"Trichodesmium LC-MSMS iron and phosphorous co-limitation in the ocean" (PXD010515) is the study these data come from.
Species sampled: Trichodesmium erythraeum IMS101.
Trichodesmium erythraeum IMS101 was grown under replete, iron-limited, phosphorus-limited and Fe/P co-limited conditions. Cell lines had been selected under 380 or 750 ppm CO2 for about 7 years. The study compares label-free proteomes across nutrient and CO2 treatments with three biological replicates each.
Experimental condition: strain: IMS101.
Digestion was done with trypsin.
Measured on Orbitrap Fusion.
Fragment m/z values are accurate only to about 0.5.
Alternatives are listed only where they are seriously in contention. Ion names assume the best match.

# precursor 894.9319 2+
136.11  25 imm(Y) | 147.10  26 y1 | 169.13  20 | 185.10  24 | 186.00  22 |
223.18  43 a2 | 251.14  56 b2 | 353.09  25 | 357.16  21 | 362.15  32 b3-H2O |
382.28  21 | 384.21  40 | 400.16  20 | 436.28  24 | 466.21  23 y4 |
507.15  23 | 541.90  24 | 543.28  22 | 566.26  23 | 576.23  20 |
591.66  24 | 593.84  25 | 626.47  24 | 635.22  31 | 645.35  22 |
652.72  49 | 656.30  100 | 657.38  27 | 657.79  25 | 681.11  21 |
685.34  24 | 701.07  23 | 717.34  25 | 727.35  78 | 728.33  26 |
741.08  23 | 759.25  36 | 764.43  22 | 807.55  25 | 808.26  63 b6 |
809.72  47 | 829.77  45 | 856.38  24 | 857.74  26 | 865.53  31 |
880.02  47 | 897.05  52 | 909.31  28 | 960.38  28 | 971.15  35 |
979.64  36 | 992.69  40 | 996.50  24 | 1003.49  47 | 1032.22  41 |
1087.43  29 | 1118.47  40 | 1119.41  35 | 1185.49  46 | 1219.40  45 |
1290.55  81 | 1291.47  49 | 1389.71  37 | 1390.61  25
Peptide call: HLEQNWELDSAYGVK
Est. probability: 0.90
Matched intensity: 12%
Bond coverage: 4 of 14
Measured neutral mass: 1787.849 Da